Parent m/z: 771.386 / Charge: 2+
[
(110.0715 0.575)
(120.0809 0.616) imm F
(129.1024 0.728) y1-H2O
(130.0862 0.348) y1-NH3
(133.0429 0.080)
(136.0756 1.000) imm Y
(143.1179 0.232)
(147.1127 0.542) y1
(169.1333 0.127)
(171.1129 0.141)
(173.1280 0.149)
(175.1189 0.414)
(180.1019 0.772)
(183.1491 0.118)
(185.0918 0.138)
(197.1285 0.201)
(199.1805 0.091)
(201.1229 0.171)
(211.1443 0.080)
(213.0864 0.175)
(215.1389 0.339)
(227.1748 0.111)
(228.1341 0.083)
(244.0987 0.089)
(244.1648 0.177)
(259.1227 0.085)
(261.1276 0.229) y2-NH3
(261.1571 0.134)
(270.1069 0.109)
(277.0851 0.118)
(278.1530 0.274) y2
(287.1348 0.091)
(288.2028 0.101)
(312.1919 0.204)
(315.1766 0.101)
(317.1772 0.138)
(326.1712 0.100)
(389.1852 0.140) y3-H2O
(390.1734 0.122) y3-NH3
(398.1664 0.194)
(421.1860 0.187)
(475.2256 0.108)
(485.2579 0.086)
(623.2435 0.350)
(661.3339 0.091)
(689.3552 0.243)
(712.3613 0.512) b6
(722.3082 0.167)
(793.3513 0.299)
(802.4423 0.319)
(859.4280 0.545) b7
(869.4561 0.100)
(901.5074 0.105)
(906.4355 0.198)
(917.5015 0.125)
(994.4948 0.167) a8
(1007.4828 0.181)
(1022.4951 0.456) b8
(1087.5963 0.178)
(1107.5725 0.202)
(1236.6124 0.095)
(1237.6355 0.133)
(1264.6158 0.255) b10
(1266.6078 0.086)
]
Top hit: LRETPDFYIEMK (probable)
Bonds covered: 5 of 11
From protein: ANK_REP_REGION domain-containing protein (A0A3Q0KJ74)
Protein's organism: Schistosoma mansoni
Precursor neutral mass: 1540.757 Da
Order not fixed by the main ion series: L1-D6, I9-E10

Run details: The sample is from Schistosoma mansoni. Conditions of this sample: material: male posterior third (back end); time: adult, 45 days after mouse infection; sex: male. The digesting enzyme was trypsin.